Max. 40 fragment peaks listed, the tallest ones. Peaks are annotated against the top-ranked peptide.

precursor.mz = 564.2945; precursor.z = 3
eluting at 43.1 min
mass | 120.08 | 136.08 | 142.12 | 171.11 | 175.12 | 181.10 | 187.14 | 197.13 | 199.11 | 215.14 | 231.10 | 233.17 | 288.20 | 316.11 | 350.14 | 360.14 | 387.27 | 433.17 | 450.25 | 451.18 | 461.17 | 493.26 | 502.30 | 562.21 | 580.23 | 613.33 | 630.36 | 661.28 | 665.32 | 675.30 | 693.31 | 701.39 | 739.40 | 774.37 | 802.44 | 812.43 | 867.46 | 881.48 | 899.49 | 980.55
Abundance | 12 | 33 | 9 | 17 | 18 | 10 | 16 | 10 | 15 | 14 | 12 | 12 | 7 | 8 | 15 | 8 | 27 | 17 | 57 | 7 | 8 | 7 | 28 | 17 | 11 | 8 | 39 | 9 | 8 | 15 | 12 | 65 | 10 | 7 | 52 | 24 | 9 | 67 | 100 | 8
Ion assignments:
  136.08 imm Y
  171.11 internal PT-CO
  175.12 y_1
  181.10 internal PT-H2O
  187.14 a_2
  197.13 b_2-H2O
  199.11 internal PT
  215.14 b_2
  231.10 internal TE
  288.20 y_2
  316.11 internal EEG
  350.14 internal EGY
  360.14 internal TEE
  387.27 y_3
  450.25 y_8++
  502.30 y_4
  613.33 y_5-NH3
  630.36 y_5
  665.32 a_6
  675.30 b_6-H2O
  693.31 b_6
  701.39 y_6
  774.37 b_7-H2O
  802.44 y_7
  881.48 y_8-H2O
  899.49 y_8
  980.55 y_9-H2O
Ranking:
#1 ITEEGYVPTAQDVLR (almost certain, 99%)
Precursor mass error: +2.5 ppm | Bond coverage: 10 of 14 | Protein match: Guanine nucleotide-binding protein subunit alpha-15 (GNA15, P30679) | Organism: Homo sapiens | Residues the ladder does not order: I1-T2, E3-Y6

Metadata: The sample analysed here came from Homo sapiens. Protein cleavage by trypsin. Fragmented using HCD.